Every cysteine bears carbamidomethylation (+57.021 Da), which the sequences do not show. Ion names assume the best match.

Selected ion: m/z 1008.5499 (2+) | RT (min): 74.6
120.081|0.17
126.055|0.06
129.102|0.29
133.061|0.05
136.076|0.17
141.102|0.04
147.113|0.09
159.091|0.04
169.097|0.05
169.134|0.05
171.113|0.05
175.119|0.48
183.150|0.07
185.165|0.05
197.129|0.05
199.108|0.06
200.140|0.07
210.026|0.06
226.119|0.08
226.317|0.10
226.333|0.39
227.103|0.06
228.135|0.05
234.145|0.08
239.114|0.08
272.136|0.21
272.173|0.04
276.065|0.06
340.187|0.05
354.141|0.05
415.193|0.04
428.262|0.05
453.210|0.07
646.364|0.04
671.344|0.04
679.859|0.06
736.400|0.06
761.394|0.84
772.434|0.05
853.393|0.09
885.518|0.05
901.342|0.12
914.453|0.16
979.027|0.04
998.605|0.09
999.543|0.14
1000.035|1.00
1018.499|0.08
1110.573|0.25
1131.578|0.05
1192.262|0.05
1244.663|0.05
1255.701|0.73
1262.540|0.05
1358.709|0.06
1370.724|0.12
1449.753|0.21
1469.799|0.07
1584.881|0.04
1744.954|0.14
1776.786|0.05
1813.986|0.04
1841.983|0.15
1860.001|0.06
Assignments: y1 +R (175.12), y6 (772.43), y7 +I (885.52), y8 +I (998.61), y10 +QE (1255.70), y11 +D (1370.72), y12 +V (1469.80), y14 +FK (1744.95), y15 +D (1860.00), b2 +RD (272.14), b5 +FKV (646.36), b6 +D (761.39), b8 +QE (1018.50), b9 +I (1131.58), b10 +I (1244.66), b11 +N (1358.71), b11++ (679.86), b12++ +I (736.40), b13 +I (1584.88), b15 +QE (1841.98), y3-NH3 (415.19), b11-NH3++ (671.34), a15 (1813.99), prec-H2O++ (999.54), prec-NH3++ (1000.04), internal IN-CO (200.14), internal IN (228.14), immonium F (120.08)
Candidate: RDFKVDQEIINIIQER
P(correct): 99%
PTMs: none | Elemental formula: C88H146N26O28 | Theoretical neutral mass: 2015.0800 Da | Matched intensity: 60%

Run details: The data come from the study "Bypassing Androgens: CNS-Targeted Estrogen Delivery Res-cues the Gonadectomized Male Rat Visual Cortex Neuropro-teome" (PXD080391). Sample from Rattus norvegicus. The sample: strain: Brown Norway; material: visual cortex; treatment: orchiectomy. The digest was prepared with trypsin. Spectra from Orbitrap Exploris 480.